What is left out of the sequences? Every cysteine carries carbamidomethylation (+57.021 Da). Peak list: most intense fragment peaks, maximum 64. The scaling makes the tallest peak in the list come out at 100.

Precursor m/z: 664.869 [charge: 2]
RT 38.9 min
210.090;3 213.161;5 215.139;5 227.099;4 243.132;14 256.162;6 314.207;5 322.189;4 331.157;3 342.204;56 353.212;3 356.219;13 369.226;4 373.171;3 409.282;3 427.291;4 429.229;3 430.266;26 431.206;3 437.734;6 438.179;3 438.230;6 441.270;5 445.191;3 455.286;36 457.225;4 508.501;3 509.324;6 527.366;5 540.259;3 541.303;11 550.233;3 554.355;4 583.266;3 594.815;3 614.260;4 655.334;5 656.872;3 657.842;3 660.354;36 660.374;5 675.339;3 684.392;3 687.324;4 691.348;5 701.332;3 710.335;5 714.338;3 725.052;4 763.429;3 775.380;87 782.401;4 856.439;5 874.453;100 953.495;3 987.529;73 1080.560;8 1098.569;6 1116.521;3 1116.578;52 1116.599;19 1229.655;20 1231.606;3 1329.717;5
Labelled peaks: 430.266 = y4, 660.354 = y6 +TE, 775.380 = y7 +D, 874.453 = y8 +V, 437.734 = y8^2, 987.529 = y9 +I, 1116.578 = y10 +E, 1229.655 = y11 +L, 213.161 = b2 +VL, 342.204 = b3 +E, 455.286 = b4 +I, 554.355 = b5 +V, 541.303 = y5-H2O, 856.439 = y8-H2O, 1098.569 = y10-H2O, 314.207 = a3, 427.291 = a4, 215.139 = internal LE-CO, 243.132 = internal LE, 356.219 = internal LEI, 445.191 = internal VDTE
Sequence: VLEIVDTEPSVK
Confidence in the match: almost certain, 99%
Competing matches: none
Chemical formula: C59H101N13O21
Monoisotopic mass: 1327.7235 Da
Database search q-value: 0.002
Precursor neutral mass: 1327.723 Da
Order not shown by the fragments: T7-E8, P9-K12

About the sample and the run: Organism: Caulobacter vibrioides NA1000. Sample conditions: strain: NA1000; material: whole cells. Proteins were proteolysed with trypsin. The spectra were recorded on timsTOF Pro.